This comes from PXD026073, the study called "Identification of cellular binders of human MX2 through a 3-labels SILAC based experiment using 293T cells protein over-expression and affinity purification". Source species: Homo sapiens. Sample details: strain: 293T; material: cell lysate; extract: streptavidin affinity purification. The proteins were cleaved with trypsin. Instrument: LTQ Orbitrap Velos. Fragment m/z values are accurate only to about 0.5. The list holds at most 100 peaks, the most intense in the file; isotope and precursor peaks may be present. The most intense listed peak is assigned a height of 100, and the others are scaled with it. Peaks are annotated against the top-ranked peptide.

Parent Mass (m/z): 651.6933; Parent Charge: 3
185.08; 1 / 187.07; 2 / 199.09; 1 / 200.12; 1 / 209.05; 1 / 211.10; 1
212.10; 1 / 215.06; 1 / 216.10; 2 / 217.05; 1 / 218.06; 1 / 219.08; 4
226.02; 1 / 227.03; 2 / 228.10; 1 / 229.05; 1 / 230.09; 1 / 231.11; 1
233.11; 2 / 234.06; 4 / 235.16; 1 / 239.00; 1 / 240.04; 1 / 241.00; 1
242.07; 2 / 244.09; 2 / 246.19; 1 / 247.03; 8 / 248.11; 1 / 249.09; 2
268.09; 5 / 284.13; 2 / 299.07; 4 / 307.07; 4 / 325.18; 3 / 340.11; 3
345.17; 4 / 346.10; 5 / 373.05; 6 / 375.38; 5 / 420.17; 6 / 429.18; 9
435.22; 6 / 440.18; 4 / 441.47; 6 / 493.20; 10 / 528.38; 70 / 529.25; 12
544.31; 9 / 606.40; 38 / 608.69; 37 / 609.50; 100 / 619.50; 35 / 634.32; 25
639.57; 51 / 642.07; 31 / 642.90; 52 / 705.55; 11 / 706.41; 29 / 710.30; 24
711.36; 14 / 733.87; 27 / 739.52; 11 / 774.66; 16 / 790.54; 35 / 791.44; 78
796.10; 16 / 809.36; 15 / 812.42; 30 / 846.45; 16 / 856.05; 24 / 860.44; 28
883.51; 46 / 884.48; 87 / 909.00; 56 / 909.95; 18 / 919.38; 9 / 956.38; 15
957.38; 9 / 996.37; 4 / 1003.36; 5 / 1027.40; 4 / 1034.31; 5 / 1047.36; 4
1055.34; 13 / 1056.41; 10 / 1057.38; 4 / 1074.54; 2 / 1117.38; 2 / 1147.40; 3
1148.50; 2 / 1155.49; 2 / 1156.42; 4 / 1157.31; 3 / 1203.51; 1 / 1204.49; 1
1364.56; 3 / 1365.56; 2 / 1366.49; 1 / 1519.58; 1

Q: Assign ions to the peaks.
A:
299.07  y2+ +NR[Label:13C(6)15N(4)]
435.22  y3+ +K[Label:13C(6)15N(2)]
340.11  y5++ +ED
440.18  y7++ +EA
634.32  y10++ +LFQ
1364.56  y11+ +P
739.52  y12++ +L
796.10  y13++ +I
860.44  y14++ +E
909.00  y15++ +P
606.40  y15+++
234.06  b2+ +K[Label:13C(6)15N(2)]P
1074.54  b9+
345.17  b3-H2O+
346.10  b3-NH3+
1365.56  y11+ isotope

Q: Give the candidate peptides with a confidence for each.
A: K[Label:13C(6)15N(2)]PEILPLFQEAEDK[Label:13C(6)15N(2)]NR[Label:13C(6)15N(4)] (prob. 0.99)